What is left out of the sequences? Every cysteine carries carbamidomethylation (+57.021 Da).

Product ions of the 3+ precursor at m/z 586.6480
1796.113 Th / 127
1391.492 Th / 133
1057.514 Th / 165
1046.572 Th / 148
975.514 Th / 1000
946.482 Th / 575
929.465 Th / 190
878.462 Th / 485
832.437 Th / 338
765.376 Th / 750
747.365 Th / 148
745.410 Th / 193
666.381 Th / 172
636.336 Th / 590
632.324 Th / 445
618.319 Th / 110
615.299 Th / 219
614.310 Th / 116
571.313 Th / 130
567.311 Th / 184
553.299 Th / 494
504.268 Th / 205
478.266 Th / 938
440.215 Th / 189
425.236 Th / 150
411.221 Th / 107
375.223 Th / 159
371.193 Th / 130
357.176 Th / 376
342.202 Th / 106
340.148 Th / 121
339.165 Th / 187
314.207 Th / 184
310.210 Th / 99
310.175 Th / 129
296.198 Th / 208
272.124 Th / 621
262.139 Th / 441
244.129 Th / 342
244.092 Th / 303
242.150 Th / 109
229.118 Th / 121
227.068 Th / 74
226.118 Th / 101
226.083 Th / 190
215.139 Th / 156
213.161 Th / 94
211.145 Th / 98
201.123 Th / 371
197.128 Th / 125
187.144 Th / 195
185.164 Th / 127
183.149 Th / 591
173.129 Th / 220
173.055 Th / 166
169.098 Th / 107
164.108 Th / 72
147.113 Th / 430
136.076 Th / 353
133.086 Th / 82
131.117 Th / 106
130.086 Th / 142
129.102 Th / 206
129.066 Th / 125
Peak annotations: 946.482 = y8, 553.299 = b5-H2O, 632.324 = y5, 262.139 = y2, 147.113 = y1, 357.176 = b3, 201.123 = SL internal, 244.129 = y2-H2O, 832.437 = y7, 244.092 = b2, 173.129 = SL-CO internal, 615.299 = y5-NH3, 129.102 = y1-H2O, 504.268 = y4, 187.144 = LT-CO internal, 745.410 = y6, 929.465 = y8-NH3, 226.083 = b2-H2O, 339.165 = b3-H2O, 666.381 = b6-H2O, 1057.514 = y9-NH3, 375.223 = y3, 215.139 = LT internal, 130.086 = y1-NH3, 371.193 = LQE internal, 571.313 = b5, 197.128 = LT-H2O internal, 340.148 = b3-NH3, 229.118 = DL internal, 614.310 = y5-H2O, 242.150 = LQ internal, 342.202 = DLL internal, 227.068 = b2-NH3
Assignment: QDLLTLQNSLQELDK (0.99)
Molecular formula: C75H128N20O28
Theoretical neutral mass: 1756.9207 Da
Bonds covered: 11 of 14
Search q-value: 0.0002

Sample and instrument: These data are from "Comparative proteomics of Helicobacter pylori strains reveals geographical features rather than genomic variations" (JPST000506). Conditions of this sample: organism: Helicobacter pylori. The digesting enzyme was trypsin.